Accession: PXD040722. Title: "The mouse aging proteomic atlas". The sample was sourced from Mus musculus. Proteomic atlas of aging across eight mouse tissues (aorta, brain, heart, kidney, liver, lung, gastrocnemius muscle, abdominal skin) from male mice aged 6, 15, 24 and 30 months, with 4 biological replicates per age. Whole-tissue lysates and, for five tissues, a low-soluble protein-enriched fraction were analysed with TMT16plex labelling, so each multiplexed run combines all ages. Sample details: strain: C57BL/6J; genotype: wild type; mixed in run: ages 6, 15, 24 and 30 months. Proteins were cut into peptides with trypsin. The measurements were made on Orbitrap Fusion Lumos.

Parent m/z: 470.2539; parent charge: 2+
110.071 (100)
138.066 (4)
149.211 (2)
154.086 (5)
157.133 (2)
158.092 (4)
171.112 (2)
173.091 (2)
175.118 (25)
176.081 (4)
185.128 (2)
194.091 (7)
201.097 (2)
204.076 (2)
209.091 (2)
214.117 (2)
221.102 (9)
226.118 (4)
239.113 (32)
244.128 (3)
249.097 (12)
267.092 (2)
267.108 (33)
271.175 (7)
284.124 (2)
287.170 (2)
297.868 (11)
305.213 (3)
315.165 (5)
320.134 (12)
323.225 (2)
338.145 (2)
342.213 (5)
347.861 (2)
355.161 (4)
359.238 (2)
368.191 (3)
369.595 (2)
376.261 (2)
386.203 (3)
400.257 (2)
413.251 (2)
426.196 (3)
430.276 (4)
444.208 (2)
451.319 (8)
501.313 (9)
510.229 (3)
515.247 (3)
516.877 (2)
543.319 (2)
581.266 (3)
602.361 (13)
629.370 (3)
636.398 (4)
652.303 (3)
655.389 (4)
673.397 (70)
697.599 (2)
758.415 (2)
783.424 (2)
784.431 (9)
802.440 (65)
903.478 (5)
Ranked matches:
1. HEATAAALR (75%)
2. anything else (25%)
Ions assigned: 110.07 [immonium H], 157.13 [internal AL-CO], 158.09 [y1-NH3], 173.09 [internal AT], 175.12 [y1], 185.13 [internal AL], 214.12 [internal AAA], 226.12 [internal ATA-H2O], 239.11 [a2], 244.13 [internal ATA], 249.10 [b2-H2O], 267.11 [b2], 271.18 [y2-NH3], 315.17 [internal ATAA], 320.13 [b3-H2O], 338.15 [b3], 342.21 [y3-NH3], 359.24 [y3], 413.25 [y4-NH3], 430.28 [y4], 501.31 [y5], 510.23 [b5], 581.27 [b6], 602.36 [y6], 652.30 [b7], 655.39 [y7-H2O], 673.40 [y7], 784.43 [y8-H2O], 802.44 [y8]